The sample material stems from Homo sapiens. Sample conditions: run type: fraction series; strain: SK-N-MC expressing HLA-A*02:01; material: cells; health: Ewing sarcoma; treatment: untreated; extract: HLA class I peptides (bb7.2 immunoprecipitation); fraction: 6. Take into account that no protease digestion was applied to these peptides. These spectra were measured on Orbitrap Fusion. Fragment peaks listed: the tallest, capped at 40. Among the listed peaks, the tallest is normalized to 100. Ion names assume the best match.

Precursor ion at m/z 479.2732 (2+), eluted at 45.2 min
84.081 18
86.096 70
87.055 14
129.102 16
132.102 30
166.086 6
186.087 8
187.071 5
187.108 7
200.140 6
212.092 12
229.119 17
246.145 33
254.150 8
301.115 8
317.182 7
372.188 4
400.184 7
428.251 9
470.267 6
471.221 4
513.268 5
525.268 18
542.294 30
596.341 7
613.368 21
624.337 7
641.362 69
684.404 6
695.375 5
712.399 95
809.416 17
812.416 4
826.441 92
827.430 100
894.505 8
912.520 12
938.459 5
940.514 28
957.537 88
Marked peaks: 132.102 = y1 +I, 246.145 = y2 +N, 317.182 = y3 +A, 428.251 = b4, 542.294 = b5 +N, 641.362 = b6 +V, 712.399 = b7 +A, 826.441 = b8 +N, 229.119 = y2-NH3, 513.268 = y5-NH3, 812.416 = y8-NH3, 525.268 = b5-NH3, 624.337 = b6-NH3, 695.375 = b7-NH3, 809.416 = b8-NH3, 613.368 = a6, 684.404 = a7, 470.267 = p-H2O++, 957.537 = p, 186.087 = int AN, 187.071 = int GE, 301.115 = int GEN, 400.184 = int GENV, 84.081 = K-NH3 immonium, 86.096 = L/I immonium, 87.055 = N immonium
Putative IDs:
  KLGENVANI (secure, 99%)
Modified residues: none; Formula: C41H72N12O14; Theoretical neutral mass: 956.5291 Da; Mass error: +2.9 ppm; Explained intensity: 76%; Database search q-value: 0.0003; Protein: F-box only protein 7 (FBXO7, Q9Y3I1); Location: 289-297; Taxon: Homo sapiens